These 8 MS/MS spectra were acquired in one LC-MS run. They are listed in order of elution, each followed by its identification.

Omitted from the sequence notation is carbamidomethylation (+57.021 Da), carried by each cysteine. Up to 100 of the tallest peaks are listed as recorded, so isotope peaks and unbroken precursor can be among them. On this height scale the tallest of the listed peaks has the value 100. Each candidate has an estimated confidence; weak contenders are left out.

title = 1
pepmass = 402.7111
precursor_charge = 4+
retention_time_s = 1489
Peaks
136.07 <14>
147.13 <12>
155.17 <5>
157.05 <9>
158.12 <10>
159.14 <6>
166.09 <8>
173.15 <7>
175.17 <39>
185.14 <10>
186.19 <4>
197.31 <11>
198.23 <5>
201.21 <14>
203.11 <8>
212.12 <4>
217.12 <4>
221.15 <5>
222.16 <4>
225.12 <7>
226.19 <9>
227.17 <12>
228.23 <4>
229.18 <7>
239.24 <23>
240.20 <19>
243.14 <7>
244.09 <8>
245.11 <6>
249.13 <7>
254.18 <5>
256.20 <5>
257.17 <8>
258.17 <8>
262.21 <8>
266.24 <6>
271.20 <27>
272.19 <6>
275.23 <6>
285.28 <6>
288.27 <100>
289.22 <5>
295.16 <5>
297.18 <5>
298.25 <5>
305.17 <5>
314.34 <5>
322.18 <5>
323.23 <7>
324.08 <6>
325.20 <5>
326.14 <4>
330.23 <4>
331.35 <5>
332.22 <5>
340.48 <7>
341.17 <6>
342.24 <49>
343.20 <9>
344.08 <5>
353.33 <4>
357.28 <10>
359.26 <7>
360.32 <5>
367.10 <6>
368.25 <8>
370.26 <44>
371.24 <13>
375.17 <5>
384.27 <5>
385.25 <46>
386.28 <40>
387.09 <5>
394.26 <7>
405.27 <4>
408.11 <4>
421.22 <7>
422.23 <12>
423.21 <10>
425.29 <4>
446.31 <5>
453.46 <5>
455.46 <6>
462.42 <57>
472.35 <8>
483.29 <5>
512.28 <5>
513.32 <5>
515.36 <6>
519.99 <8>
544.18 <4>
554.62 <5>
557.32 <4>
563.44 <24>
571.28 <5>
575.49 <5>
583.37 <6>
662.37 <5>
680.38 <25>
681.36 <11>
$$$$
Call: RNVLSDSRPASYSR
Confidence: 0.99
Could also be: -
Calculated mass: 1606.8176 Da
Precursor mass error: -1.4 ppm
Bonds covered: 9 of 13
From protein: Coronin-1B (Coro1b, Q9WUM3)
Observed mass: 1606.815 Da
Order taken from the database: R1-N2, S5-D6, S7-R8, P9-A10
Annotated peaks:
ion	m/z
y1	175.17
y2	262.21
y3	425.29
y4	512.28
y6	680.38
y8++	462.42
y10++	563.44
b2	271.20
b3	370.26
b4	483.29
y1-H2O	157.05
y1-NH3	158.12
a3	342.24
immonium Y	136.07
b3 M+1	371.24
y6 M+1	681.36

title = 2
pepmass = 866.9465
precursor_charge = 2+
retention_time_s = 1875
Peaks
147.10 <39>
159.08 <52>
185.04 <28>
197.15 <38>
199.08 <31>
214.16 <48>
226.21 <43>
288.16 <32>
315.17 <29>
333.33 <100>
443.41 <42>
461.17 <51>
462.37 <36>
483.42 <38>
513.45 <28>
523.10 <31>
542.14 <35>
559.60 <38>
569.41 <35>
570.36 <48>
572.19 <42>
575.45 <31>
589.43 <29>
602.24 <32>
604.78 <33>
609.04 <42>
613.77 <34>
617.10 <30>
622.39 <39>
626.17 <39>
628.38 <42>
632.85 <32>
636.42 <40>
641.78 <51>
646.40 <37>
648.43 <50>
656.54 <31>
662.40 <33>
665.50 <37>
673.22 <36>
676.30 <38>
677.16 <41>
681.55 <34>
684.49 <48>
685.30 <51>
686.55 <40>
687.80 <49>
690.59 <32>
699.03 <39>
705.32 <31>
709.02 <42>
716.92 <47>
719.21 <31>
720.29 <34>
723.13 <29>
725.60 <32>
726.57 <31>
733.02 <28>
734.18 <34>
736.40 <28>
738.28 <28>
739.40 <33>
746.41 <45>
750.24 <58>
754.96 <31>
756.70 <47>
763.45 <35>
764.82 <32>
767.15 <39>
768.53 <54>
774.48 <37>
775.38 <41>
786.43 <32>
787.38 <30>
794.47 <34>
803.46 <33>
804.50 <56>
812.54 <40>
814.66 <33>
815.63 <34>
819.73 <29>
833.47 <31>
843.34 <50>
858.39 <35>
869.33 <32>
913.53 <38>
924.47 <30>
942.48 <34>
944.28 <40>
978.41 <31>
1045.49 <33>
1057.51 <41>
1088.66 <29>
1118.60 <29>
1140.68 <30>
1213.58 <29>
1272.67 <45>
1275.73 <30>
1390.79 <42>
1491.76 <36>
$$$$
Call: KITDDQQESLNKWK
Confidence: 0.99
Could also be: -
Calculated mass: 1731.8792 Da
Precursor mass error: -0.4 ppm
Bonds covered: 9 of 13
From protein: Lupus La protein homolog (Ssb, P32067)
Observed mass: 1731.878 Da
Order taken from the database: K1-I2, D5-E8
Annotated peaks:
ion	m/z
y1	147.10
y2	333.33
y3	461.17
y4	575.45
y6	775.38
y10	1275.73
y11	1390.79
y12	1491.76
y12++	746.41
b9	1045.49
b11	1272.67
a2	214.16
a3 or y2-H2O	315.17
prec-H2O++	858.39
immonium W	159.08

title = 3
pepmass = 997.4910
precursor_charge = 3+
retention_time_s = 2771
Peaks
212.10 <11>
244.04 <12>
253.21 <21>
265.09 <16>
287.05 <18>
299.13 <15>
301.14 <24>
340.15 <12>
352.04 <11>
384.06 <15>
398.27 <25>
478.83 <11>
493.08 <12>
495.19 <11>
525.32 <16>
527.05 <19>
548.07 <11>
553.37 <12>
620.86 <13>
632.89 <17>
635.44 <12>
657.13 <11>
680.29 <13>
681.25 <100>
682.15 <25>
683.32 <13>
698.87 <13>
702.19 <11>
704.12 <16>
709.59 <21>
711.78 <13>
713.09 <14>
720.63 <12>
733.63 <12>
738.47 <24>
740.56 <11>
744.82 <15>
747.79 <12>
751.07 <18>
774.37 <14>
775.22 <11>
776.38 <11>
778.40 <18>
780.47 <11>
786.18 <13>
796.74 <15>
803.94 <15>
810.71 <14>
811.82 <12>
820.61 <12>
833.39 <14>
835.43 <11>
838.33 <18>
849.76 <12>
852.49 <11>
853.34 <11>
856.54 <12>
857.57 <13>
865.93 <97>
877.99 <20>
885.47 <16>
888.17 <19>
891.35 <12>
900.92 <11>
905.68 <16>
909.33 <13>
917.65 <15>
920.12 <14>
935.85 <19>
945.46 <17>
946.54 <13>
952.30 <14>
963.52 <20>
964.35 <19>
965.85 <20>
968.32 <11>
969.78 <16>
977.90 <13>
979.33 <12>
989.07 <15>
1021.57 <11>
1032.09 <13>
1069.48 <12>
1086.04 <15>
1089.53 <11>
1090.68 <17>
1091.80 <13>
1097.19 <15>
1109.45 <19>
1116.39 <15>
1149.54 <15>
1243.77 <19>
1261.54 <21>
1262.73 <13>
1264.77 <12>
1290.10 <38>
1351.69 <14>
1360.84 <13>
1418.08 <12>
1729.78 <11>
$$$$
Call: GDSGPPGPQGLQGIPGTGGPPGENGKPGEPGPK
Confidence: 0.90
Could also be: -
Calculated mass: 2989.4530 Da
Precursor mass error: -0.6 ppm
Bonds covered: 6 of 32
From protein: Collagen alpha-1(III) chain (Col3a1, P08121)
Observed mass: 2989.451 Da
Order taken from the database: G1-I14, P15-G22, E23-K26, P27-E29, P32-K33
Annotated peaks:
ion	m/z
y2	244.04
y3	301.14
y4	398.27
y7	681.25
y11	1109.45
y19	1729.78
b14	1261.54
y12-NH3	1149.54
b11 or y10-NH3	963.52
y7 M+1	682.15
b14 M+1	1262.73

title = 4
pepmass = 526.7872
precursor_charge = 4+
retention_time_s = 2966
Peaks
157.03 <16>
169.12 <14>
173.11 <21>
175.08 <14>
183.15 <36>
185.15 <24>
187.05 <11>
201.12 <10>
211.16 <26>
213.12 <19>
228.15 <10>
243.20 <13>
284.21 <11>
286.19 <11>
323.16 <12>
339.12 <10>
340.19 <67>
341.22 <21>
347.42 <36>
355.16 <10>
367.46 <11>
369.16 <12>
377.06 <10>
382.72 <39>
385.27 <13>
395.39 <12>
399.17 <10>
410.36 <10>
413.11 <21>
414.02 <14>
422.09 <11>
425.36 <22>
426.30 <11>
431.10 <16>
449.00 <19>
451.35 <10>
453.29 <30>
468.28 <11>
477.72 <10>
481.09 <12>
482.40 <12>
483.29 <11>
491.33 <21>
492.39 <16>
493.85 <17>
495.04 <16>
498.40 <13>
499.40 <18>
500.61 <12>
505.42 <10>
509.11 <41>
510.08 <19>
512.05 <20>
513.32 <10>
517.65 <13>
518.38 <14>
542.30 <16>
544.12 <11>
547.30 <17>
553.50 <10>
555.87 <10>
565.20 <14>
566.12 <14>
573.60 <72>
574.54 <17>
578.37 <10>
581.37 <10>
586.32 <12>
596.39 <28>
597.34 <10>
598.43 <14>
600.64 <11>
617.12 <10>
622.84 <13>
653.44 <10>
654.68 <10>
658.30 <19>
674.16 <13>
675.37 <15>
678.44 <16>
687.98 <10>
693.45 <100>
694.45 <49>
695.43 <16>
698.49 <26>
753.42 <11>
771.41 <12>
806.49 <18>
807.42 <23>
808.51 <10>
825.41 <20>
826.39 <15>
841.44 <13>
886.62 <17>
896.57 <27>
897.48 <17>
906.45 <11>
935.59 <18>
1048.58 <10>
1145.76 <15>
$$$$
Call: ETSLEGATAVPLEIPPSHKK
Confidence: 0.99
Could also be: -
Calculated mass: 2103.1212 Da
Precursor mass error: -0.7 ppm
Bonds covered: 10 of 19
From protein: Nascent polypeptide-associated complex subunit alpha, muscle-specific form (Naca, P70670)
Observed mass: 2103.120 Da
Order taken from the database: E1-L4, E5-T8, S17-K20
Annotated peaks:
ion	m/z
y4	499.40
y5	596.39
y6	693.45
y6++	347.42
y7	806.49
y8	935.59
y9	1048.58
y10	1145.76
y10++	573.60
y10+++	382.72
y11++	622.84
y12++	658.30
b4	431.10
b2-H2O	213.12
y5 M+1	597.34
y6 M+1	694.45

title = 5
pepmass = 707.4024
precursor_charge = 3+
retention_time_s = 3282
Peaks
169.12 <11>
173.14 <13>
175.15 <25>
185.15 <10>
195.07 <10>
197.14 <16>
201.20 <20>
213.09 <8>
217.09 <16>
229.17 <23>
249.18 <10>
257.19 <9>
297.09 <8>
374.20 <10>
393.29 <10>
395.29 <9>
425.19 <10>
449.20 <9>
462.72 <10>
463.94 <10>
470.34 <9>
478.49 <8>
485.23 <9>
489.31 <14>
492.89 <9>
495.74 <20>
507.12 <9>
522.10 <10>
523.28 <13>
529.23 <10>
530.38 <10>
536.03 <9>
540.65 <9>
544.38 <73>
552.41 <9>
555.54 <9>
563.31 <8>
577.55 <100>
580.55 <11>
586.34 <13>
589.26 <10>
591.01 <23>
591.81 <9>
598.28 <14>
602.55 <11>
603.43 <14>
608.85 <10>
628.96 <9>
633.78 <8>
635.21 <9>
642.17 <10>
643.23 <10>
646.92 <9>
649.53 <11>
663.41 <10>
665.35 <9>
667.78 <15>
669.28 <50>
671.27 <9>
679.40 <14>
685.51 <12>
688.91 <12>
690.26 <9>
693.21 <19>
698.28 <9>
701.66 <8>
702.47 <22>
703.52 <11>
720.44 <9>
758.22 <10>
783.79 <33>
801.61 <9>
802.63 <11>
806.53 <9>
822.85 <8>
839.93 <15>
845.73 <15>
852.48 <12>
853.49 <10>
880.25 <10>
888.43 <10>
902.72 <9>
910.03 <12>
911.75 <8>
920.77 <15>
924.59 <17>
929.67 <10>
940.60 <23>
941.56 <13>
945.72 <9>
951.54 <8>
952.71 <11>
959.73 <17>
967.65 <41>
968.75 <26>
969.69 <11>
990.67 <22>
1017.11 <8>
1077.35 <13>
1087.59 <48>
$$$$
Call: DAVRIPTVDGRPGLALGTGVR
Confidence: 0.99
Could also be: -
Calculated mass: 2119.1862 Da
Precursor mass error: -0.4 ppm
Bonds covered: 8 of 20
From protein: NHS-like protein 3 (Nhsl3, A2A7S8)
Observed mass: 2119.185 Da
Order taken from the database: A2-I5, P6-V8, G10-R11, P12-A15, G17-V20
Annotated peaks:
ion	m/z
y1	175.15
y5	489.31
y6	602.55
y10	940.60
y12++	577.55
y16++	783.79
y20+++	669.28
b8	852.48
b11++	591.01
b2-H2O	169.12
y19++ or b9	967.65
prec-H2O+++	701.66
y10 M+1	941.56

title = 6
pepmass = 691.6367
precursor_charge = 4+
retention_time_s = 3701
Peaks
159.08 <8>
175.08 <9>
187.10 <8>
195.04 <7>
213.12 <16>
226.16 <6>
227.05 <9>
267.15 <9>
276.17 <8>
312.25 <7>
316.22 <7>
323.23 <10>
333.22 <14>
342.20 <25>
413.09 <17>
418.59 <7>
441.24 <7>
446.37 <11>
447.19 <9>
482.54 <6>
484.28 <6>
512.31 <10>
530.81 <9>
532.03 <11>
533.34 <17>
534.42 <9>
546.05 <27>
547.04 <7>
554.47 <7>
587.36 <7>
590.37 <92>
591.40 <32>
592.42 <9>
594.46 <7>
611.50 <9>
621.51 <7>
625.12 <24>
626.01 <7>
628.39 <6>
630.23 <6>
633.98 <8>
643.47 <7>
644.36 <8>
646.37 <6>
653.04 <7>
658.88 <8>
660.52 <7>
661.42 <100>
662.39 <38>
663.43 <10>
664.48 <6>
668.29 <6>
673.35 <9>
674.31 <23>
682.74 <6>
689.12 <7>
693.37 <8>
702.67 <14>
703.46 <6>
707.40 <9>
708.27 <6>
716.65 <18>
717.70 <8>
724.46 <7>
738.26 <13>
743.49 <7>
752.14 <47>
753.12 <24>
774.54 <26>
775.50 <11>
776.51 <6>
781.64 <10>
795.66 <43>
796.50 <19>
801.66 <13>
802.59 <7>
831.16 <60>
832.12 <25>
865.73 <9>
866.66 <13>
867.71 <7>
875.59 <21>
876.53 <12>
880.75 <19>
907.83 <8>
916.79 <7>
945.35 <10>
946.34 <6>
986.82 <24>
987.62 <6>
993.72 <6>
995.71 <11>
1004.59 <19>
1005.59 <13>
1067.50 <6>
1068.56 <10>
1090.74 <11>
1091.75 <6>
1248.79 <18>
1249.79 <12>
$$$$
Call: SAPPKLASLKGVVPEDAVETLAGSLGTR
Confidence: 0.99
Could also be: -
Calculated mass: 2762.5178 Da
Precursor mass error: -0.0 ppm
Bonds covered: 18 of 27
From protein: Calpastatin (Cast, P51125)
Observed mass: 2762.518 Da
Order taken from the database: S1-A2, P3-L6, A7-K10, G11-V13
Annotated peaks:
ion	m/z
y1	175.08
y2	276.17
y3	333.22
y4	446.37
y5	533.34
y5++	267.15
y6	590.37
y7	661.42
y8	774.54
y9	875.59
y10	1004.59
b2	159.08
b6	594.46
b10	993.72
b13	1248.79
b13++	625.12
b14++	673.35
b15++	738.26
b16++	795.66
b17++	831.16
b18++	880.75
b19++	945.35
b20++	995.71
y3-NH3	316.22
y7-H2O	643.47
y7-NH3	644.36
b20-H2O++	986.82
y6 M+1	591.40
y7 M+1	662.39
y8 M+1	775.50
y9 M+1	876.53
y10 M+1	1005.59
b13 M+1	1249.79

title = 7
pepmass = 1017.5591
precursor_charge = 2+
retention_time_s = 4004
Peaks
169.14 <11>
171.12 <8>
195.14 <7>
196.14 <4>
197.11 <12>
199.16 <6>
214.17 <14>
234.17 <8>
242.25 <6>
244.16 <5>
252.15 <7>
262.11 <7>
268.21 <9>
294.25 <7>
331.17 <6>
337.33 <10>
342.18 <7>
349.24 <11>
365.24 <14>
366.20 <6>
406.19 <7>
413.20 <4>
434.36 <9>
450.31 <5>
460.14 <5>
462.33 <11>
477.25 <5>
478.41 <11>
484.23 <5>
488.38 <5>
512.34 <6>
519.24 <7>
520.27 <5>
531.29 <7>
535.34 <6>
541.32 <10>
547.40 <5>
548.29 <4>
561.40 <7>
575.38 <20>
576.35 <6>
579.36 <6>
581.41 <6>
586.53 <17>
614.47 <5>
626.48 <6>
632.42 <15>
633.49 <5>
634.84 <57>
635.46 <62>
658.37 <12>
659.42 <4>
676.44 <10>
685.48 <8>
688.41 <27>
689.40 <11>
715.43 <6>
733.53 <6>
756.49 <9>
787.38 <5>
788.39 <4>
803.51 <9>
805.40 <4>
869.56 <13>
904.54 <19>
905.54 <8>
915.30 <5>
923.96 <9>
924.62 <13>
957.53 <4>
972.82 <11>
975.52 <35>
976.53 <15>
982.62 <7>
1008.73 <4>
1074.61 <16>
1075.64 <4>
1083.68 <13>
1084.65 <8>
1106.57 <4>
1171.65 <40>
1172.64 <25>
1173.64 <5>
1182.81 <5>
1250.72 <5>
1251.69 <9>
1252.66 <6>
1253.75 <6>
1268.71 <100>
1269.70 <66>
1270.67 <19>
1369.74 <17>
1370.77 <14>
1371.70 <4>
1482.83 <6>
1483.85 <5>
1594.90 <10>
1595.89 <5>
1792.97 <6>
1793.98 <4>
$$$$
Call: QIPTPEDAVTILAGSPLSPK
Confidence: 0.90
Could also be: -
Calculated mass: 2033.1045 Da
Precursor mass error: -0.4 ppm
Bonds covered: 11 of 19
From protein: Nascent polypeptide-associated complex subunit alpha, muscle-specific form (Naca, P70670)
Observed mass: 2033.104 Da
Order taken from the database: Q1-I2, P3-T4, P5-A8, G14-S15, P16-L17, P19-K20
Annotated peaks:
ion	m/z
y2	244.16
y3	331.17
y5	541.32
y7	685.48
y8	756.49
y9	869.56
y10	982.62
y11	1083.68
y12	1182.81
y16	1594.90
y18	1792.97
b2	242.25
b5-H2O	519.24
a2	214.17
a12	1250.72
prec-H2O++	1008.73
y11 M+1	1084.65
y16 M+1	1595.89
y18 M+1	1793.98

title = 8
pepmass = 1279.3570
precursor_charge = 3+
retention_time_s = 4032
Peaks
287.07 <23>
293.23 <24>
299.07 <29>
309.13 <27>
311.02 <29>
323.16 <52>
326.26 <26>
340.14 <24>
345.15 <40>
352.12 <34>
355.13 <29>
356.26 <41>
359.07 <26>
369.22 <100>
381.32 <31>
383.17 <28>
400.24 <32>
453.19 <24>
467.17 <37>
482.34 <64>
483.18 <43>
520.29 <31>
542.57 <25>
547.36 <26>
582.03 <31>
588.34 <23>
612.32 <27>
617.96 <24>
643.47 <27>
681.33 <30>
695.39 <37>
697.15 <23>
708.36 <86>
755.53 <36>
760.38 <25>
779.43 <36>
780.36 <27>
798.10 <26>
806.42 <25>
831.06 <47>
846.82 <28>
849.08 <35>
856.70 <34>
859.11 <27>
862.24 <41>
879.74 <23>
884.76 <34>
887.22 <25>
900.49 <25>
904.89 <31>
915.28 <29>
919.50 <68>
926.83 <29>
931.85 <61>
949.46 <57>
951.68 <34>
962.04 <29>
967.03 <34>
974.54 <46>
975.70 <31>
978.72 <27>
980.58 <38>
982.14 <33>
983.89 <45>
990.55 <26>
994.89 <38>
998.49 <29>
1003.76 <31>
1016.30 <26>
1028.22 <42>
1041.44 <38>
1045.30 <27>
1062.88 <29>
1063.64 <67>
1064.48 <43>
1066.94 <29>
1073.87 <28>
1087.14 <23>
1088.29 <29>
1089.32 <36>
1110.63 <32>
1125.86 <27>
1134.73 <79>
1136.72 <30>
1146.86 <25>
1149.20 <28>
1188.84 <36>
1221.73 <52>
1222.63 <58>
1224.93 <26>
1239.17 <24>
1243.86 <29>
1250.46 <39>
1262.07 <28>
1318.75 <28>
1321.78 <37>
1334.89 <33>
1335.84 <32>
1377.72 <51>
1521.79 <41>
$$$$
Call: KPGILGDSPLGTLQAGAQPSNSLLGELSAGGGLAPELPPR
Confidence: 0.90
Could also be: -
Calculated mass: 3835.0480 Da
Precursor mass error: +0.3 ppm
Bonds covered: 15 of 39
Observed mass: 3835.049 Da
Order taken from the database: K1-D7, S8-L10, G11-T12, L13-Q14, A15-Q18, P19-S20, N21-E26, G32-L33, P35-E36, P38-R40
Annotated peaks:
ion	m/z
y3	369.22
y4	482.34
y6	708.36
y7	779.43
y9	949.46
y11	1063.64
y12	1134.73
y13	1221.73
y14	1334.89
y20++	974.54
y22++	1066.94
b7	681.33
b10	978.72
b12	1136.72
b14	1377.72
y11 M+1	1064.48
y14 M+1	1335.84

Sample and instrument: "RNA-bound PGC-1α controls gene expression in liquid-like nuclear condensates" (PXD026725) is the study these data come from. Source organism: Mus musculus. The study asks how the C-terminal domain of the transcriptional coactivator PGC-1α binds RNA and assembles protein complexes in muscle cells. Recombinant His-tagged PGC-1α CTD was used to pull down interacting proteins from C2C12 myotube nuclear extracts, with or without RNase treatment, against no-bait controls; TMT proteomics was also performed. Protease: trypsin. Low-resolution MS/MS; allow 0.5 m/z on fragment masses.